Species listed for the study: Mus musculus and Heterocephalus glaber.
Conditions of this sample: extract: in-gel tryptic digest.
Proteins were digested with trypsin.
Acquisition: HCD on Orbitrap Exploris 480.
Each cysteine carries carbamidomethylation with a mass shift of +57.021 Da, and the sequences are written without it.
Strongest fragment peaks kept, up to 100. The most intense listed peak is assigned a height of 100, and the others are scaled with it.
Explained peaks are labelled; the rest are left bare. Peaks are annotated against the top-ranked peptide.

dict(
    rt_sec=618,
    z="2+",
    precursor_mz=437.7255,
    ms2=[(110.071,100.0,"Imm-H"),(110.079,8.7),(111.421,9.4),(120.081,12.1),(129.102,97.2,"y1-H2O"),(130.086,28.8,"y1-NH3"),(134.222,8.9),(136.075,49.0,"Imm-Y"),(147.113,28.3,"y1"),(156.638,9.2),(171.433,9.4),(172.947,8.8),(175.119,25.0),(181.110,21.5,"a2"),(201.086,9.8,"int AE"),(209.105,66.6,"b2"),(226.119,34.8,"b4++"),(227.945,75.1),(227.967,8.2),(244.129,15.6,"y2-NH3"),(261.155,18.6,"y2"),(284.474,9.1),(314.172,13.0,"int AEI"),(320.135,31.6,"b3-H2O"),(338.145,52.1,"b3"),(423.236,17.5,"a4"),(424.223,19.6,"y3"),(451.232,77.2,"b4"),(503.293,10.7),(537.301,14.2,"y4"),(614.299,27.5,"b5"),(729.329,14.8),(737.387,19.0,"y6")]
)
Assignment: HAEIYNK (confidence 0.99)
Mods: none
Calculated mass: 873.4345 Da
Precursor error: +2.3 ppm
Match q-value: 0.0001
Taxon: Heterocephalus glaber